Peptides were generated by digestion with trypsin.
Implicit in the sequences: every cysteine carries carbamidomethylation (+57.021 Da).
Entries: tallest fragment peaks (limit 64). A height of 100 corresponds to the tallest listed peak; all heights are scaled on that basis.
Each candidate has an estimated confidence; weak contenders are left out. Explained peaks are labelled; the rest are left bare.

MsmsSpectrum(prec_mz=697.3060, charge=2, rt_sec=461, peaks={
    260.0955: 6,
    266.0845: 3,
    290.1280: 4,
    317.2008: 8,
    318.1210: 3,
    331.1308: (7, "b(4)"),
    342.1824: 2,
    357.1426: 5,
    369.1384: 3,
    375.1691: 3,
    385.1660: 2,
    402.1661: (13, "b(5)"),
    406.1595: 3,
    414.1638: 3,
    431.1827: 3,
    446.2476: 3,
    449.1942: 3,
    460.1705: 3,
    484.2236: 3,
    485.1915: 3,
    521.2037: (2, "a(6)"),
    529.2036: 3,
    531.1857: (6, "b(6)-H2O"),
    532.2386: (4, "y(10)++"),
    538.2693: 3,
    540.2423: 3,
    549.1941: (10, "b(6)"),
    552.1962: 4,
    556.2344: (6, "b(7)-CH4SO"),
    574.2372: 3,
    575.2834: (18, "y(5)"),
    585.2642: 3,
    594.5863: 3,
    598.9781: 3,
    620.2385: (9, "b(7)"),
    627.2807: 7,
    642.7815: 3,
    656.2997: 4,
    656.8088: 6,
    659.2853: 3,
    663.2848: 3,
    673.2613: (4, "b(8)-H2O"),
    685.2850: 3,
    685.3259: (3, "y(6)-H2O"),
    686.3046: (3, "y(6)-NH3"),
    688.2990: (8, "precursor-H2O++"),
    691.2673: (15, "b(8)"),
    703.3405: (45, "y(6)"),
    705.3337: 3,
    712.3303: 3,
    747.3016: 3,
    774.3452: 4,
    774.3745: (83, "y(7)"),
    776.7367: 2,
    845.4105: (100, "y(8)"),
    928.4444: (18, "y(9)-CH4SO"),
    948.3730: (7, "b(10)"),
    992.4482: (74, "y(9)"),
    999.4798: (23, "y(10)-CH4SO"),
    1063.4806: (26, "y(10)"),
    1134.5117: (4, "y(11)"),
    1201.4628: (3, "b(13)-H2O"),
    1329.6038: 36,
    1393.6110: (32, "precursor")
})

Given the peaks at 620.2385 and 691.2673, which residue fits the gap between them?
The residue mass of alanine (A) is 71.0371, which matches the gap of 71.0288.

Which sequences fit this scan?
SGDAAM(ox)AAQEEAAR
Confidence: 0.99
Next best: none found

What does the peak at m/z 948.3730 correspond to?
Peak m/z 948.3730 -> b(10): the first 10 residues (SGDAAMAAQE), charge 1+.